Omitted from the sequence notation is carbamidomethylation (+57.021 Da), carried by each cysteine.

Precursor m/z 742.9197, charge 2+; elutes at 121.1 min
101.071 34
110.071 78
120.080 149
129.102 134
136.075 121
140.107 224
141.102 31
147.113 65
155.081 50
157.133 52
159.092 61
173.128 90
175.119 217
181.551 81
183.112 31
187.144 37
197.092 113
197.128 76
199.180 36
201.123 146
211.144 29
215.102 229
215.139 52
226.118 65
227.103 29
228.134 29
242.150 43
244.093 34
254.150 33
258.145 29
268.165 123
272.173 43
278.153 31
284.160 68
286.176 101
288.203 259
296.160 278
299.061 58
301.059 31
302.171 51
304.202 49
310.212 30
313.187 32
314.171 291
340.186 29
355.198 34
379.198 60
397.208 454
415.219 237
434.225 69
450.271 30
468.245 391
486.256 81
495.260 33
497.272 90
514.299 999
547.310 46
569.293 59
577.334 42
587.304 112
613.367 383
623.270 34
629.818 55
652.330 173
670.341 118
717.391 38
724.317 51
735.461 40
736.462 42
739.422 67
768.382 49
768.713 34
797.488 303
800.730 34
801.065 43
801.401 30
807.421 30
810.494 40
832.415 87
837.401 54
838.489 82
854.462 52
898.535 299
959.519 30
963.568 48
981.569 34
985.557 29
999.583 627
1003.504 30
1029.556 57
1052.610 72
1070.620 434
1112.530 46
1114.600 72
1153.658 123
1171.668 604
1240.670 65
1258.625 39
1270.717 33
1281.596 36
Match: no confident match

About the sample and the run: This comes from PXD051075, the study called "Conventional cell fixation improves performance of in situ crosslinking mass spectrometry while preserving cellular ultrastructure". The study's record names Escherichia coli and Homo sapiens. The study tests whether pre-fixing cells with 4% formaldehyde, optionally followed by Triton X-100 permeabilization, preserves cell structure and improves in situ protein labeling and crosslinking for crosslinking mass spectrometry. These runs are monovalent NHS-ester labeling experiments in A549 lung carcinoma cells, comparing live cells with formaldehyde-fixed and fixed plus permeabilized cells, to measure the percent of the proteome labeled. Sample conditions: strain: A549; material: cells; treatment: 4% formaldehyde fixation; dose: 1 mM labeling reagent; time: 30 min labeling; medium: Ham's F-12K with 10% FBS. The proteins underwent trypsin digestion. Fragmentation was carried out by HCD, with Orbitrap Eclipse as the instrument.